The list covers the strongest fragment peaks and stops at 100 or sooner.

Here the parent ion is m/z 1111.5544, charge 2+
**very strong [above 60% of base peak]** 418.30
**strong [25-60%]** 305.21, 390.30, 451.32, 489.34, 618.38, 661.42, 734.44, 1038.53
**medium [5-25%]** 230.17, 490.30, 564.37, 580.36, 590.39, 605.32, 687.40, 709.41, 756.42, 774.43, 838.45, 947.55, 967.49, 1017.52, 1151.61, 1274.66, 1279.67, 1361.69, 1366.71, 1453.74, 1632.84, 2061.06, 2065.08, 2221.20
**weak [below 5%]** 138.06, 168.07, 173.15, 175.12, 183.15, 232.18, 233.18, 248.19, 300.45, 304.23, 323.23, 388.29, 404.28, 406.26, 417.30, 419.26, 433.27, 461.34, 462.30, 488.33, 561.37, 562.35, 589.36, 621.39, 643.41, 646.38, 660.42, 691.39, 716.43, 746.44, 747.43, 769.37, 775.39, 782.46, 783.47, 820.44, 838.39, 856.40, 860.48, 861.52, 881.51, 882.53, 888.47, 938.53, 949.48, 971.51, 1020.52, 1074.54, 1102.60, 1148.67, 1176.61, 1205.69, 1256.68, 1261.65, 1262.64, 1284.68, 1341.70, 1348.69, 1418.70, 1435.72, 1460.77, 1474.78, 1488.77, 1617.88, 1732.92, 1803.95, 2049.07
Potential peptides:
1. [TMTpro]-IAEC[Trioxidation]SSQLAEEEEK[TMTpro], fairly confident
PTMs: a TMTpro tag on the N-terminus, trioxidation on C4 and a TMTpro tag on K14
Formula: C79[13C]14H154N18[15N]4O37S
Precursor mass error: +1.1 ppm
Share of listed intensity explained: 55%
Bond coverage: 13 of 13
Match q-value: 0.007
From protein: Myosin-10 (MYH10, P35580)
Location: 1008-1021
Taxon: Homo sapiens
Neutral mass: 2221.094 Da
Order not shown by the fragments: none
Ions assigned:
451.32 → y1 +K[TMTpro]
580.36 → y2 +E
709.41 → y3 +E
838.45 → y4 +E
967.49 → y5 +E
1038.53 → y6 +A
1151.61 → y7 +L
1279.67 → y8 +Q
1366.71 → y9 +S
1453.74 → y10 +S
418.30 → b1 +[TMTpro]-I
489.34 → b2 +A
618.38 → b3 +E
769.37 → b4 +C[Trioxidation]
856.40 → b5 +S
562.35 → y2-H2O
691.39 → y3-H2O
820.44 → y4-H2O
949.48 → y5-H2O
1020.52 → y6-H2O
1261.65 → y8-H2O
1262.64 → y8-NH3
1348.69 → y9-H2O
1435.72 → y10-H2O
838.39 → b5-H2O
390.30 → a1
461.34 → a2
590.39 → a3
305.21 → intact tag

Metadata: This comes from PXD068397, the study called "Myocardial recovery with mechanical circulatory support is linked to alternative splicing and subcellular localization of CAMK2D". Sample from Homo sapiens. Proteolysis: trypsin. The spectra were recorded on Q Exactive HF-X. Fragment m/z values are singly charged equivalents where a charge could be assigned, and as recorded otherwise.